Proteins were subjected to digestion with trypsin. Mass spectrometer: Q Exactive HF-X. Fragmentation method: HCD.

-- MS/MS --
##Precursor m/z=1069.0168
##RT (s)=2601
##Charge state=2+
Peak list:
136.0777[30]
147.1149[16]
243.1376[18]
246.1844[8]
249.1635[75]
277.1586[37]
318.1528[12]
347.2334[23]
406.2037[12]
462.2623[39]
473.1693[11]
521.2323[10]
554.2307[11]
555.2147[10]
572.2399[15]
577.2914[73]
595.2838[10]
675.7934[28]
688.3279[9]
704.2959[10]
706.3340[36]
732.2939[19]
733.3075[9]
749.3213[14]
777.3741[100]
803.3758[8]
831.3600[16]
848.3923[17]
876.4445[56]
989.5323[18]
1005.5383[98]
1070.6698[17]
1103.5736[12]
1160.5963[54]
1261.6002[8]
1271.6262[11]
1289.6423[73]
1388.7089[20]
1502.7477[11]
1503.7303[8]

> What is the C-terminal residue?
Lysine, written K.

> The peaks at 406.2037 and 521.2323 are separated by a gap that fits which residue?
The spacing of 115.0286 matches aspartate (D), whose residue mass is 115.0269.

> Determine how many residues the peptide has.
The peptide is 19 residues long.

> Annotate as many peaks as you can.
147.1149: y1 +K, 246.1844: y2 +V, 347.2334: y3 +T, 462.2623: y4 +D, 577.2914: y5 +N(deam), 706.3340: y6 +E, 777.3741: y7 +A, 876.4445: y8 +V, 989.5323: y9 +I, 1103.5736: y10 +N, 1160.5963: y11 +G, 1289.6423: y12 +E, 1388.7089: y13 +V, 1502.7477: y14 +N, 277.1586: b2 +YI, 406.2037: b3 +E, 521.2323: b4 +D, 749.3213: b6 +NN, 848.3923: b7 +V, 688.3279: y6-18, 1271.6262: y12-18, 732.2939: b6-17, 831.3600: b7-17, 249.1635: a2, 243.1376: int(IE), 473.1693: int(EDNN), 136.0777: imm(Y)

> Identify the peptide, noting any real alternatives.
YIEDNNVEGNIVAEN(deam)DTVK, confident, 99%

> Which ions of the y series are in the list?
y1, y2, y3, y4, y5, y6, y7, y8, y9, y10, y11, y12, y13 and y14.

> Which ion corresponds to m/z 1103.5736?
m/z 1103.5736 is due to y10, that is, the last 10 residues (NIVAENDTVK), charge 1+.